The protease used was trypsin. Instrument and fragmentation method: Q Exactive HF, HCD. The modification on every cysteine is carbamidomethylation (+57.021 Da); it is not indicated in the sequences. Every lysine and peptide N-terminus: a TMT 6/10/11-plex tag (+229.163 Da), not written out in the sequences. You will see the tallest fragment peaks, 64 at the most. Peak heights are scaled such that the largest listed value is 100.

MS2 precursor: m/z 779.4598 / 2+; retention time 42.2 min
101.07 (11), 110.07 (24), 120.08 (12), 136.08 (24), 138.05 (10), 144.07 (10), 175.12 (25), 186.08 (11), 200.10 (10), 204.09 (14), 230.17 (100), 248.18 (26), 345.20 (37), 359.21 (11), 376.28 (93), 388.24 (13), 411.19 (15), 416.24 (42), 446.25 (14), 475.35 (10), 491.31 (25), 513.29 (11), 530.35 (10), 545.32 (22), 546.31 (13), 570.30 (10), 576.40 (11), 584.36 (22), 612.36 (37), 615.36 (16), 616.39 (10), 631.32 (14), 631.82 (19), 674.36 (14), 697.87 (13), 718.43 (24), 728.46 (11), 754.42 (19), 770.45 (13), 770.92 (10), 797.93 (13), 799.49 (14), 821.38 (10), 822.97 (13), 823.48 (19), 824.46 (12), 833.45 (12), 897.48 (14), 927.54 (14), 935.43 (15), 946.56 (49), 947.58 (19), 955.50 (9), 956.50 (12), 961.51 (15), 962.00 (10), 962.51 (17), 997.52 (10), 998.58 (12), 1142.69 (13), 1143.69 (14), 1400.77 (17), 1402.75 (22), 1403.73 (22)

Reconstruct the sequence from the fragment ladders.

The precursor ion at m/z 779.4598 carries charge 2+, so its neutral mass is 1556.905 Da.

We read the y series from the C-terminus, starting from water plus a proton (19.018):
y1 376.28: +357.26 = K(+229.16)
y2 475.35: +99.07 = V
y3 576.40: +101.05 = T
y(n) 946.56: +370.16 = a gap of unknown composition
y(n) 1142.69: +196.13 = a gap that may be P + V (this step gives no order)
Taking the last y ion from MH+ leaves 415.22 = a gap that may be W, or A + D, or E + G, after taking off the terminal +229.16 (this step gives no order)

b series | from N-terminus | start H+ (1.007):
b1 345.20: +344.19 = D with the terminal +229.16
b2 416.24: +71.04 = A
b3 513.29: +97.05 = P
b4 612.36: +99.07 = V

Sequence with mass gaps: DAPV<370.16>TVK.

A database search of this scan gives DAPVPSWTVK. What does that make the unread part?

370.16: PSW, 370.164 by calculation
Peptide mass: 1556.897 Da (calculated).

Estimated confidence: 99%
Peak annotations: cleaved tag 230.17; y1 376.28; y6 946.56; b2 416.24; b1 345.20; b4 612.36; a4 584.36; y8 13C 1143.69; y8 1142.69; parent-18^2 770.45; a2 388.24; y3 576.40; b3 513.29; y2 475.35